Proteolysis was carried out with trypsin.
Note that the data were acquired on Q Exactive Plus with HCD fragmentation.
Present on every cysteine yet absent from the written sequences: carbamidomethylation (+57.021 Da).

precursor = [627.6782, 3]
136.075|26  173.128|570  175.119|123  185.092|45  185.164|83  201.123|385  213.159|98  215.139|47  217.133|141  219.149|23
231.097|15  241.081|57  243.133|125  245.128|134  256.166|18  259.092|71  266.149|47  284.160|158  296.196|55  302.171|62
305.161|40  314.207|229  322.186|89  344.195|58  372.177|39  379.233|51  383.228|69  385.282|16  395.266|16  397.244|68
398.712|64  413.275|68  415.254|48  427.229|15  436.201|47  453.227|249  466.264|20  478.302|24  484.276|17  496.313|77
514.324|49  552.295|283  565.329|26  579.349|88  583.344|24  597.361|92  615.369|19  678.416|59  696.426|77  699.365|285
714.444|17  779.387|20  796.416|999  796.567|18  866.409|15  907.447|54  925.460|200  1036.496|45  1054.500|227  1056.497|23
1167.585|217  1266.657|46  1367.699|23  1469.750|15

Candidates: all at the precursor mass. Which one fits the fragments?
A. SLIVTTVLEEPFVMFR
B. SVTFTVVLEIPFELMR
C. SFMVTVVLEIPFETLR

SLIVTTVLEEPFVMFR, listed as A. Matches (b and y ions) = 18 for A, 1 for B and 1 for C.

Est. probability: 99%
Explained peaks: a2 = 173.13, y1 = 175.12, IV-CO internal = 185.16, b2 = 201.12, IV internal = 213.16, LE-CO internal = 215.14, PF-CO internal = 217.13, EE-CO internal = 231.10, EE-H2O internal = 241.08, LE internal = 243.13, PF internal = 245.13, EE internal = 259.09, VTT-H2O internal = 284.16, b3-H2O = 296.20, VTT internal = 302.17, y2-NH3 = 305.16, b3 = 314.21, y2 = 322.19, PFV internal = 344.20, LEE internal = 372.18, a4 = 385.28, b4-H2O = 395.27, y6^2 = 398.71, b4 = 413.28, IVTT internal = 415.25, y3-NH3 = 436.20, y3 = 453.23, b5-H2O = 496.31, b5 = 514.32, y4 = 552.30, b6-H2O = 597.36, b6 = 615.37, b7-H2O = 696.43, y5 = 699.37, b7 = 714.44, y6-NH3 = 779.39, y6 = 796.42, y7-H2O = 907.45, y7 = 925.46, y8-H2O = 1036.50, y8 = 1054.50, y9 = 1167.59, y10 = 1266.66, y11 = 1367.70